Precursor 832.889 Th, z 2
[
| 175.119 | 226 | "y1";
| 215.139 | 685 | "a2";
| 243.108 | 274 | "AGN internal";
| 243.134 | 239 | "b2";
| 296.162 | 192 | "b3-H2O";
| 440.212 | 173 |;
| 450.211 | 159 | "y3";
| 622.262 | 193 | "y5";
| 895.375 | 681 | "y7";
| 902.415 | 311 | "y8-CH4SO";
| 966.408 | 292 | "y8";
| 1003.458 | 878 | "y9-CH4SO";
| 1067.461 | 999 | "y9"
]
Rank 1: ELAGNITASWGDQM(ox)R
Certainty: secure, 99%
Alternatives: none in contention
Modified residues: oxidation on M14; Elemental formula: C69H109N21O25S; Matched intensity: 97%; Bond coverage: 7 of 14; Protein: Peptide chain release factor 2 (prfB, A0ACD4BA32); Residues the ladder does not order: E1-L2, A3-I6, S9-W10, G11-D12, Q13-M14

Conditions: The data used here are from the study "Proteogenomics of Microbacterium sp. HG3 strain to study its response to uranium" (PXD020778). The biological source of the sample is Microbacterium sp. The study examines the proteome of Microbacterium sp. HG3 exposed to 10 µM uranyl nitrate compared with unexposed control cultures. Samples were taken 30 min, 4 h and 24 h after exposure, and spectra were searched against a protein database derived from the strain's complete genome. Conditions of this sample: strain: HG3. Enzyme: trypsin. The spectra were recorded on Q Exactive HF.